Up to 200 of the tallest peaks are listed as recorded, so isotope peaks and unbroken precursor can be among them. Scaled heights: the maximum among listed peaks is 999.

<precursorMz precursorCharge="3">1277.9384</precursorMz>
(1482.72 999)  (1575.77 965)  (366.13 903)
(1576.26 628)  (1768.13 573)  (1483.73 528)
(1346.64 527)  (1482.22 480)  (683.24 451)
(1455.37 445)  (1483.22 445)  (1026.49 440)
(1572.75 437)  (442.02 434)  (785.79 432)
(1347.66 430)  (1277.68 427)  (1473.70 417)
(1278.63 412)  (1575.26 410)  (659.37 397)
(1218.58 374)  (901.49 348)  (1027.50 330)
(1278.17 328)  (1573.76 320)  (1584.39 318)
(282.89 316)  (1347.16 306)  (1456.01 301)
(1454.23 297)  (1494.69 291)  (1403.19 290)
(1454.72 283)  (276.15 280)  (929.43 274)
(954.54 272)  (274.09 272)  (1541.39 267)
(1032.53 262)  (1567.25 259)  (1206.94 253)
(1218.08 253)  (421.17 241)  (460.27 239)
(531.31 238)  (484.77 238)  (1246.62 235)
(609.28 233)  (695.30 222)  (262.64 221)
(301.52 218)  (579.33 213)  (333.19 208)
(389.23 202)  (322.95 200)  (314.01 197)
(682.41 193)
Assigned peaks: [(276.15, "y2+"), (389.23, "y3+"), (460.27, "y4+"), (531.31, "y5+"), (659.37, "y6+"), (901.49, "y8+"), (1032.53, "y9+"), (1346.64, "y12+"), (1572.75, "y14+"), (1218.08, "y21++"), (1403.19, "y25++"), (1482.22, "y27++"), (1575.26, "y28++"), (366.13, "b3+"), (683.24, "b5+"), (1473.70, "y27-NH3++"), (1218.58, "y21++ 13C"), (1482.72, "y27++ 13C"), (1483.22, "y27++ 13C2"), (1483.73, "y27++ 13C3"), (1573.76, "y14+ 13C"), (1575.77, "y28++ 13C")]
Top hit: SYDMWWGTLGTVRPFSNFNPEQDAMEIQAALEK - highly likely, 90%
PTMs: none
Calculated monoisotopic mass: 3830.7709 Da
Precursor error: +5.9 ppm
Share of listed intensity explained: 47%
Protein match: Annexin (anxa14, A0A671VSA4)
Position in protein: 8-40
Protein's organism: Sparus aurata
Precursor neutral mass: 3830.793 Da
Order not fixed by the main ion series: S1-D3, M4-W5, G7-T8, L9-V12, R13-N19, P20-E21, Q22-A24, E26-I27, E32-K33

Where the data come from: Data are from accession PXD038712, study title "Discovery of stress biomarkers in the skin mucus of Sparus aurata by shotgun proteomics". Sample organism: Sparus aurata. Digestion enzyme: trypsin. Acquired on Q Exactive.